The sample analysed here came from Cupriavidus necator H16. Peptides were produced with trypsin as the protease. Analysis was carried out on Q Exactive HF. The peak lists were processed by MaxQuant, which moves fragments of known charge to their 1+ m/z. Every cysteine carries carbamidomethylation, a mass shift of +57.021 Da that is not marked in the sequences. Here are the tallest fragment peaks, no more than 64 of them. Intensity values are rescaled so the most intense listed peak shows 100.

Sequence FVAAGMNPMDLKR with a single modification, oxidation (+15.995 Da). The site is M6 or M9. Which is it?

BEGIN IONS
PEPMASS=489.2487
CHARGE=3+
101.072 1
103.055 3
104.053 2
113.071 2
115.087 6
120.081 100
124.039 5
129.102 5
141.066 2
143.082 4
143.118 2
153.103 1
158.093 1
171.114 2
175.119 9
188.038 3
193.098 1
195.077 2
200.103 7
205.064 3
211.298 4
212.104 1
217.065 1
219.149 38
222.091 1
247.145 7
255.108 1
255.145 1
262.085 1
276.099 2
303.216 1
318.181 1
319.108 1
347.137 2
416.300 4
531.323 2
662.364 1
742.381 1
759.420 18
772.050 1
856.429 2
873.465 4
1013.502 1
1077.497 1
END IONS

With the modification at M6, the peptide reads FVAAGM[+15.9949]NPMDLKR. Placement on M6 fits y5 at 662.364, y6 at 759.420 and y7 at 873.465; placement on M9 does not.

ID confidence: 99%
Fragment matches: {"imm(M)": 104.053, "AA-28 internal": 115.087, "imm(F)": 120.081, "AA internal": 143.082, "VA-28 internal": 143.118, "y1-17": 158.093, "VA internal": 171.114, "y1": 175.119, "AAG internal": 200.103, "GM[+15.9949] internal": 205.064, "NP internal": 212.104, "a2": 219.149, "b2": 247.145, "M[+15.9949]N internal": 262.085, "AGM[+15.9949] internal": 276.099, "y2": 303.216, "b3": 318.181, "GM[+15.9949]N internal": 319.108, "AAGM[+15.9949] internal": 347.137, "y3": 416.300, "y4": 531.323, "y5": 662.364, "y6-17": 742.381, "y6": 759.420, "y7-17": 856.429, "y7": 873.465, "y9": 1077.497}